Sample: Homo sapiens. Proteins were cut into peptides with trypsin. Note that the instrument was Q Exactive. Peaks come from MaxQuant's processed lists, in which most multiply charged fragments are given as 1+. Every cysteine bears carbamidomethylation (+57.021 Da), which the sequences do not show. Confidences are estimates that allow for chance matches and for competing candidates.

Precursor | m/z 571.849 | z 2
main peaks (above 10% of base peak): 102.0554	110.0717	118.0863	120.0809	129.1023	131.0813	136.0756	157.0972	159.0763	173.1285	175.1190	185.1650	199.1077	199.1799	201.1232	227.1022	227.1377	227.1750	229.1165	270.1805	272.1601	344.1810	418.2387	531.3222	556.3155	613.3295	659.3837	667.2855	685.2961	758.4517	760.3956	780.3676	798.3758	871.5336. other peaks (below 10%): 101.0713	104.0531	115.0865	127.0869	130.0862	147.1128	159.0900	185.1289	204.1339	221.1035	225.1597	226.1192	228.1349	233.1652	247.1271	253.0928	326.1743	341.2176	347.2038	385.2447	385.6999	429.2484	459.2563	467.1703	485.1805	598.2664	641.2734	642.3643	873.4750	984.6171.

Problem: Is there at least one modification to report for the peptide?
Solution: The answer is no.

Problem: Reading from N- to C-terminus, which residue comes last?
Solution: Arginine (R).

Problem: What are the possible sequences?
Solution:
  SALLVQLATAR: 0.99

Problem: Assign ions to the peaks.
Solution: 101.0713 = immonium Q | 131.0813 = a2+ | 159.0763 = b2+ | 175.1190 = y1+ | 272.1601 = b3+ | 341.2176 = internal LVQ | 347.2038 = y3+ | 385.2447 = b4+ | 418.2387 = y4+ | 531.3222 = y5+ | 659.3837 = y6+ | 758.4517 = y7+ | 871.5336 = y8+ | 984.6171 = y9+

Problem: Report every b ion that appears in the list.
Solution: b2, b3 and b4.

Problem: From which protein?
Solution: tRNA-splicing endonuclease subunit Sen34 (TSEN34, Q9BSV6), residues 181 to 191.

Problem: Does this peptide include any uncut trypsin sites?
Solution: The peptide contains none.